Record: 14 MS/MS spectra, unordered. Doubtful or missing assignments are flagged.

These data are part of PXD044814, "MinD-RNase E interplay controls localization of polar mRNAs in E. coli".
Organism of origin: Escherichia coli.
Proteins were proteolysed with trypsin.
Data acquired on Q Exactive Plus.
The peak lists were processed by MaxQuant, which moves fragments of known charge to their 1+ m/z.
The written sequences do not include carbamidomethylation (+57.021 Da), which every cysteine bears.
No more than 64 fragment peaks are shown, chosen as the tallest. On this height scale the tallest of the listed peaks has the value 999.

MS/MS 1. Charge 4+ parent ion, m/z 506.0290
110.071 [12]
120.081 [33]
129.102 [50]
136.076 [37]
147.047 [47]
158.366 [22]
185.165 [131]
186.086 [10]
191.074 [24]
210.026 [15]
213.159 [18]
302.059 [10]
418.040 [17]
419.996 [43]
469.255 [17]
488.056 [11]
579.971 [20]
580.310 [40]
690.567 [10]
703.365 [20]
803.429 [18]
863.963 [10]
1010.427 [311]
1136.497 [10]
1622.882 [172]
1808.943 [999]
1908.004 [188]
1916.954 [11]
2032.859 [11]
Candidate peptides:
#1 LVADSITSQLERRVMFR (0.65)
Measured neutral mass: 2020.087 Da
Annotation:
  120.081 immonium F
  185.165 a_2
  213.159 b_2
  579.971 y_14³⁺
  580.310 y_14³⁺+i
  703.365 y_11-NH3²⁺
  803.429 y_13-NH3²⁺
  1622.882 y_13
  1808.943 y_15
  1908.004 y_16

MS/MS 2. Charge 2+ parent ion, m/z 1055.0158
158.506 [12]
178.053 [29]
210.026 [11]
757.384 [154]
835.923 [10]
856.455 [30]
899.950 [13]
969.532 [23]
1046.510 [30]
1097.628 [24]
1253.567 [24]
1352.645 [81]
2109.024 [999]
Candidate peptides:
#1 YFQSDNAADKLVPEGIEGR (0.90)
Species: Escherichia coli
Measured neutral mass: 2108.017 Da
Order taken from the database: Y1-F2, S4-D9, P13-R19
Annotation:
  757.384 y_7
  835.923 y_16²⁺
  856.455 y_8
  899.950 y_17²⁺
  969.532 y_9
  1046.510 parent-NH3²⁺
  1097.628 y_10
  1253.567 b_11
  1352.645 b_12
  2109.024 parent

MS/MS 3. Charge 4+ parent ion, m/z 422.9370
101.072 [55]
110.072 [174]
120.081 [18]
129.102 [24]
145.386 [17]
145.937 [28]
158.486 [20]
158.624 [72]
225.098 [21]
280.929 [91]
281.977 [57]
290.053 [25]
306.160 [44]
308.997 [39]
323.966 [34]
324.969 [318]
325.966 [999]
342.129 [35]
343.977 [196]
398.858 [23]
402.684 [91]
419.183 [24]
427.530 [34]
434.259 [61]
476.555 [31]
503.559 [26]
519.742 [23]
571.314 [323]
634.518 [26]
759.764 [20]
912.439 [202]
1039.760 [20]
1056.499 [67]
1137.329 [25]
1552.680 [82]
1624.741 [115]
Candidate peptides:
#1 M(ox)NFSHGSPEDHKMR (0.99)
Species: Escherichia coli
Measured neutral mass: 1687.719 Da
Order taken from the database: M1-N2, S4-H5, G6-S7, P8-D10, M13-R14
Annotation:
  110.072 immonium H
  120.081 immonium F
  306.160 y_2
  342.129 internal PED
  427.530 y_11³⁺
  434.259 y_3
  476.555 y_12³⁺
  519.742 y_9-H2O²⁺
  571.314 y_4
  912.439 y_7
  1056.499 y_9

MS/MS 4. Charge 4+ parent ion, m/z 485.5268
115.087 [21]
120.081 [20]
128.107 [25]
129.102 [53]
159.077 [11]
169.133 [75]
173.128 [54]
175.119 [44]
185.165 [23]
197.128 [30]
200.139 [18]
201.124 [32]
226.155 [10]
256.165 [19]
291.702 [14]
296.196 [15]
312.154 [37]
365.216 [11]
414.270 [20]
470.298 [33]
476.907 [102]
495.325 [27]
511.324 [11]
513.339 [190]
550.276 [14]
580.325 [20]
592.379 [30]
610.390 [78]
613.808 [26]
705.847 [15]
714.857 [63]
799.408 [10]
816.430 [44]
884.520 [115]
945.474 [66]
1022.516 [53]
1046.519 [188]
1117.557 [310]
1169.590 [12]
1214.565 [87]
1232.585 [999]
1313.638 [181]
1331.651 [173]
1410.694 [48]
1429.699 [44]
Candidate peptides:
#1 VTPKGETQLTPEEKLLR (0.90)
Species: Escherichia coli
Measured neutral mass: 1938.078 Da
Order taken from the database: V1-T2, P3-T10, P11-E13, K14-L16
Annotation:
  173.128 a_2
  175.119 y_1
  201.124 b_2
  580.325 y_15³⁺
  705.847 b_13²⁺
  884.520 y_7
  1410.694 b_13

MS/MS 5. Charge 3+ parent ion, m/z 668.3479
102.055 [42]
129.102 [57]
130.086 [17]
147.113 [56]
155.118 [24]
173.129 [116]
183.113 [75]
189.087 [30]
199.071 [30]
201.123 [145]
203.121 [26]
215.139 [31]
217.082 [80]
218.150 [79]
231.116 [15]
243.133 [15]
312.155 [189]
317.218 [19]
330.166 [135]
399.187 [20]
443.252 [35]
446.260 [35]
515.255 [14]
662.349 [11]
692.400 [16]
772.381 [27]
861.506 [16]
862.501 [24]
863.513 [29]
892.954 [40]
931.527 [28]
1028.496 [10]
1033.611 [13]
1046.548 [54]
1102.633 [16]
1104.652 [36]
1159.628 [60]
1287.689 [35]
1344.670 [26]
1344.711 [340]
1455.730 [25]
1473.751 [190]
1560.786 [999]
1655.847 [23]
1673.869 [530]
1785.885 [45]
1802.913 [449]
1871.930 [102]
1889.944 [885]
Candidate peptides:
#1 ISELSEGQIDTLRDEVAK (0.99)
Species: Escherichia coli
Measured neutral mass: 2002.022 Da
Order taken from the database: T11-D14
Annotation:
  102.055 immonium E
  129.102 y_1-H2O
  130.086 y_1-NH3
  147.113 y_1
  173.129 a_2
  183.113 b_2-H2O
  189.087 internal SE-CO
  199.071 internal SE-H2O
  201.123 b_2
  215.139 internal TL
  217.082 internal SE
  218.150 y_2
  243.133 internal EL
  312.155 b_3-H2O
  317.218 y_3
  330.166 b_3
  443.252 b_4
  446.260 y_4
  662.349 parent-H2O³⁺
  772.381 y_14-NH3²⁺
  892.954 y_16-H2O²⁺
  931.527 y_8
  1046.548 y_9
  1159.628 y_10
  1287.689 y_11
  1344.711 y_12
  1473.751 y_13
  1560.786 y_14
  1655.847 y_15-H2O
  1673.869 y_15
  1785.885 b_16
  1802.913 y_16
  1871.930 y_17-H2O
  1889.944 y_17

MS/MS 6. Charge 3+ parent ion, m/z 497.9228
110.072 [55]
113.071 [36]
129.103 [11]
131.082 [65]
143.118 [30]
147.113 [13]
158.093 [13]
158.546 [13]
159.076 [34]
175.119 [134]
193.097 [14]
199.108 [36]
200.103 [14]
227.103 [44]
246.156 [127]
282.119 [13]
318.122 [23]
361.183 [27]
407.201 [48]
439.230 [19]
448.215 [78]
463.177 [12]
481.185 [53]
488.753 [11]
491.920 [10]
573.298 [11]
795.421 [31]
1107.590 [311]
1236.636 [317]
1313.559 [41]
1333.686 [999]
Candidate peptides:
#1 GTPEYNISLGERR (0.90)
Species: Escherichia coli
Measured neutral mass: 1490.747 Da
Order taken from the database: G1-T2, Y5-R12
Annotation:
  131.082 a_2
  158.093 y_1-NH3
  159.076 b_2
  175.119 y_1
  199.108 internal TP
  227.103 internal PE
  491.920 parent-H2O³⁺
  1107.590 y_9
  1236.636 y_10
  1333.686 y_11

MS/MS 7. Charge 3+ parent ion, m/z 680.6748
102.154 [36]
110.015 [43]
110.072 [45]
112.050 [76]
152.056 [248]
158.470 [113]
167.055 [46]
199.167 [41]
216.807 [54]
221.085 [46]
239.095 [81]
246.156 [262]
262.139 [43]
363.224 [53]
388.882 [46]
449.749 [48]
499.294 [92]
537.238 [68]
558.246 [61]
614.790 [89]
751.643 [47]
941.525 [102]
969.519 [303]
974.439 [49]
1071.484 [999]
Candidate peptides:
#1 VRQAMIAAGAPADCEPQVR (0.60)
Measured neutral mass: 2039.003 Da
Annotation:
  449.749 b_9²⁺
  499.294 y_4
  941.525 a_10
  969.519 b_10
  974.439 y_8
  1071.484 y_9

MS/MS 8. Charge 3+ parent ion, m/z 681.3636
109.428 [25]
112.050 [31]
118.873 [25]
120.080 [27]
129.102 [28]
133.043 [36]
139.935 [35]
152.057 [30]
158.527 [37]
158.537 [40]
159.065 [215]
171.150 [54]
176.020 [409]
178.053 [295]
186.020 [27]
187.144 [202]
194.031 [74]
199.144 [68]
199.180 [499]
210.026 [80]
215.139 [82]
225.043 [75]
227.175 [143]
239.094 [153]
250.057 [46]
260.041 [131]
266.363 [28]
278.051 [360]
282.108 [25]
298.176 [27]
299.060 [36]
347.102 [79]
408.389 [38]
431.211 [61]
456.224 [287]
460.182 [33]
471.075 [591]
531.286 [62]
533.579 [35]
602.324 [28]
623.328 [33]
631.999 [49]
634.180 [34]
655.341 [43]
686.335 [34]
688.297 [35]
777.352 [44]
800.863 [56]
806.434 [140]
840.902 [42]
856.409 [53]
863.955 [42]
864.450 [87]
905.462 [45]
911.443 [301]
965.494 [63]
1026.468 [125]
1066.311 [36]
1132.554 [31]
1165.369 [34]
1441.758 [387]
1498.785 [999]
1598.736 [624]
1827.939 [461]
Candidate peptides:
#1 LTTDIGPVIDSEAKANIER (0.99)
Species: Escherichia coli
Measured neutral mass: 2041.069 Da
Order taken from the database: L1-T2, P7-V8, D10-K14, N16-R19
Annotation:
  187.144 a_2
  215.139 b_2
  298.176 b_3-H2O
  431.211 b_4
  531.286 y_4
  602.324 y_5
  623.328 y_11²⁺
  806.434 y_15²⁺
  863.955 y_16²⁺
  905.462 y_17-H2O²⁺
  1132.554 y_10
  1441.758 y_13
  1498.785 y_14
  1827.939 y_17

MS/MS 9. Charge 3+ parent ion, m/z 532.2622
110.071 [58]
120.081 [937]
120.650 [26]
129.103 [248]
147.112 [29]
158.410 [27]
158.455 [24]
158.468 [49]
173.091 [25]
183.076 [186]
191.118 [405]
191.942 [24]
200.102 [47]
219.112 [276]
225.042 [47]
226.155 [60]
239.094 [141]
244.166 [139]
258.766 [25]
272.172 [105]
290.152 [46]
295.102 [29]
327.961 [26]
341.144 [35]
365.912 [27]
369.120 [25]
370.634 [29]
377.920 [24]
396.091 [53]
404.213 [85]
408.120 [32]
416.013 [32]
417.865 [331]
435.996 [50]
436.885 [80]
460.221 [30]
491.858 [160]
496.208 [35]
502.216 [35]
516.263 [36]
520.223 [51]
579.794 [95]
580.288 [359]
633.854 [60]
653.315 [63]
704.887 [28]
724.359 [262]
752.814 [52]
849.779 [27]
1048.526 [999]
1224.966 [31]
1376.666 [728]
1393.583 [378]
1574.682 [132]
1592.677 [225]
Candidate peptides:
#1 FAAEQPENGKNHPR (0.90)
Species: Escherichia coli
Measured neutral mass: 1593.765 Da
Order taken from the database: E4-Q5, P6-H12, P13-R14
Annotation:
  110.071 immonium H
  120.081 immonium F
  191.118 a_2
  219.112 b_2
  272.172 y_2
  290.152 b_3
  341.144 internal PEN
  579.794 y_10-H2O²⁺
  580.288 y_10-NH3²⁺
  653.315 y_11²⁺
  724.359 y_13²⁺
  1048.526 y_9
  1376.666 y_12

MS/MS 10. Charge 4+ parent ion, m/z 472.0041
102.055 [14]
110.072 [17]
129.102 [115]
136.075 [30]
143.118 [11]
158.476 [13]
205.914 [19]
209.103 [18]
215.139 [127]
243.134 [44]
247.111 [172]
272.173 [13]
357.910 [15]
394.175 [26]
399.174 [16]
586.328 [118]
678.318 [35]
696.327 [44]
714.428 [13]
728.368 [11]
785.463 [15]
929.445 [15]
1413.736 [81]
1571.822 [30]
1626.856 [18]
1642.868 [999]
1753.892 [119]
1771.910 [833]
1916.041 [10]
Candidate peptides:
#1 LEALREEQMAKGEKPR (0.90)
Species: Escherichia coli
Measured neutral mass: 1883.987 Da
Order taken from the database: L4-M9, G12-K14, P15-R16
Annotation:
  102.055 immonium E
  215.139 a_2
  243.134 b_2
  272.173 y_2
  586.328 y_5
  714.428 y_6
  785.463 y_7
  1571.822 y_13
  1642.868 y_14
  1753.892 y_15-H2O
  1771.910 y_15

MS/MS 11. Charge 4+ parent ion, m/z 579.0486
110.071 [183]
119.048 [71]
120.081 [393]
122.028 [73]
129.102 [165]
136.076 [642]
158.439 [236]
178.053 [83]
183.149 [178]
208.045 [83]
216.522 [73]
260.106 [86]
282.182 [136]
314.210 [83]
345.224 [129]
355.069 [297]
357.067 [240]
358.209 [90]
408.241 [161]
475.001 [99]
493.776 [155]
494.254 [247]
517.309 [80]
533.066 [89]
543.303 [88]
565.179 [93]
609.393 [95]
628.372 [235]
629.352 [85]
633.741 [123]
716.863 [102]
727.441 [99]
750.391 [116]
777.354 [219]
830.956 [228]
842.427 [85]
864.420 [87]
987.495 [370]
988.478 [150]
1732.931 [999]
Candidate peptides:
#1 KLMTEFNYNSVMQVPRVEK (0.90)
Species: Escherichia coli
Measured neutral mass: 2312.165 Da
Order taken from the database: K1-F6, Y8-S10, M12-Q13, P15-K19
Annotation:
  120.081 immonium F
  129.102 y_1-H2O
  136.076 immonium Y
  345.224 a_3
  493.776 y_8²⁺
  543.303 y_9²⁺
  628.372 y_5
  716.863 y_12-NH3²⁺
  727.441 y_6
  750.391 b_6
  864.420 b_7

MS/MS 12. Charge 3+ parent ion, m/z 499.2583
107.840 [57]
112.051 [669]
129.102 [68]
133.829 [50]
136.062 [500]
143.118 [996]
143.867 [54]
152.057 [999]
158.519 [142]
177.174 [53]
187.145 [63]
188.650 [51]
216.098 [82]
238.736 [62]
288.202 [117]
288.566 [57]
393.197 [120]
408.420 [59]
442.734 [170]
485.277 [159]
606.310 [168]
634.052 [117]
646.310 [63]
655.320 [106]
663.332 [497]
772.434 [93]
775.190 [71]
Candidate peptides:
#1 GLNTNSHNQLEIR (0.90)
Species: Escherichia coli
Measured neutral mass: 1494.753 Da
Order taken from the database: G1-L2, T4-H7, N8-E11, I12-R13
Annotation:
  143.118 a_2
  288.202 y_2
  606.310 y_10²⁺
  663.332 y_11²⁺
  772.434 y_6

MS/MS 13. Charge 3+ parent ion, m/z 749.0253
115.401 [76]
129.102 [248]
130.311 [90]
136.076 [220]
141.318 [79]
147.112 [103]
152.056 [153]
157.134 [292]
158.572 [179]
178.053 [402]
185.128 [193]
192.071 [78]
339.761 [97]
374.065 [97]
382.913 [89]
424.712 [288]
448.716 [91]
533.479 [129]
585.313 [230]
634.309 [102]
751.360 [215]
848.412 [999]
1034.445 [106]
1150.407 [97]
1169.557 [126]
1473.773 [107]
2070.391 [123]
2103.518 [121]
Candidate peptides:
#1 VKAQGNM(ox)PAYGYTPPYTDGAK (0.60)
Measured neutral mass: 2244.054 Da
Annotation:
  129.102 y_1-H2O
  136.076 immonium Y
  147.112 y_1
  424.712 y_8²⁺
  448.716 b_9-NH3²⁺
  751.360 y_7
  848.412 y_8

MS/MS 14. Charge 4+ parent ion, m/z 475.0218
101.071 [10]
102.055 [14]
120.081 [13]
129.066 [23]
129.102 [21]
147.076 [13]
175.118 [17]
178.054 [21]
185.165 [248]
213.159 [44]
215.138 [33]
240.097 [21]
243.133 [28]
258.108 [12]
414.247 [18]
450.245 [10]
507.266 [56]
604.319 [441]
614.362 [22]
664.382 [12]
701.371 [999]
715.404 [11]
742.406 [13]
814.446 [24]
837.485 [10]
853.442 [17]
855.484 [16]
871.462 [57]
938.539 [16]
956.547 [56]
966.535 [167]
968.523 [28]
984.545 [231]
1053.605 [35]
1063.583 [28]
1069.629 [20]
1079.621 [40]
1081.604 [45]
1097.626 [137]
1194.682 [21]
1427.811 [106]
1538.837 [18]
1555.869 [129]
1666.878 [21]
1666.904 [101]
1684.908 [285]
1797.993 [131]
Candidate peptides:
#1 VIEQTVREKLPPGFQR (0.99)
Species: Escherichia coli
Measured neutral mass: 1896.058 Da
Order taken from the database: T5-L10, F14-Q15
Annotation:
  101.071 immonium Q
  102.055 immonium E
  120.081 immonium F
  175.118 y_1
  185.165 a_2
  213.159 b_2
  215.138 internal IE-CO
  240.097 internal EQ-H2O
  243.133 internal IE
  258.108 internal EQ
  414.247 internal REK
  450.245 y_3
  507.266 y_4
  604.319 y_5
  701.371 y_6
  715.404 b_13-H2O²⁺
  1427.811 y_12
  1538.837 y_13-NH3
  1555.869 y_13
  1666.904 y_14-H2O
  1684.908 y_14
  1797.993 y_15